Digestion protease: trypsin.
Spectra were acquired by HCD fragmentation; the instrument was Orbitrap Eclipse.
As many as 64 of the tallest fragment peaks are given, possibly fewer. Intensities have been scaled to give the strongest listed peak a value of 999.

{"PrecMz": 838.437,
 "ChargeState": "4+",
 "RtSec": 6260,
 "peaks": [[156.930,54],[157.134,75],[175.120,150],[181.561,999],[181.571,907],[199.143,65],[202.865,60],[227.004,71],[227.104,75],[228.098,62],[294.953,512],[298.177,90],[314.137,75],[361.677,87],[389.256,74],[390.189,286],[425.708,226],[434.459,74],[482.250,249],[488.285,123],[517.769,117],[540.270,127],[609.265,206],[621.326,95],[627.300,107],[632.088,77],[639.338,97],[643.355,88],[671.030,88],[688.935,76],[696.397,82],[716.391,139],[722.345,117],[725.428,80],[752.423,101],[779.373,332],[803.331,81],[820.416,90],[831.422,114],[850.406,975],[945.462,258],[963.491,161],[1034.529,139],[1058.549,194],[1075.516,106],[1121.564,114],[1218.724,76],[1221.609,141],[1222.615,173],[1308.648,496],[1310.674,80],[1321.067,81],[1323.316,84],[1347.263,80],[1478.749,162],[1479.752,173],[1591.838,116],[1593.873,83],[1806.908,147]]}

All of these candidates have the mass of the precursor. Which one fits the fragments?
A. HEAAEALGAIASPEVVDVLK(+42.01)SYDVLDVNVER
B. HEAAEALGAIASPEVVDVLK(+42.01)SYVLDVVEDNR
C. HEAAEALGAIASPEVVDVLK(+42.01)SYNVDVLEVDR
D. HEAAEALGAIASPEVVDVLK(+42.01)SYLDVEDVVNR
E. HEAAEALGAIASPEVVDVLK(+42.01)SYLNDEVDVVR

E fits best.

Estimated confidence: 0.99
Peaks accounted for:
850.406  b9
1308.648  y11
779.373  b8
390.189  b8^2+
945.462  y8
482.250  b10^2+
425.708  b9^2+
609.265  b6
1058.549  y9
1479.752  y12 iso1
1222.615  y10 iso1
1478.749  y12
963.491  b10
175.120  y1
1221.609  y10
716.391  y6
1034.529  b11
540.270  int PEVVD
488.285  y4
517.769  b11^2+
722.345  b7
1591.838  y13
1121.564  b12
831.422  y7
639.338  int PEVVDV
361.677  b7^2+
314.137  int SPE
227.104  int PE
199.143  int VV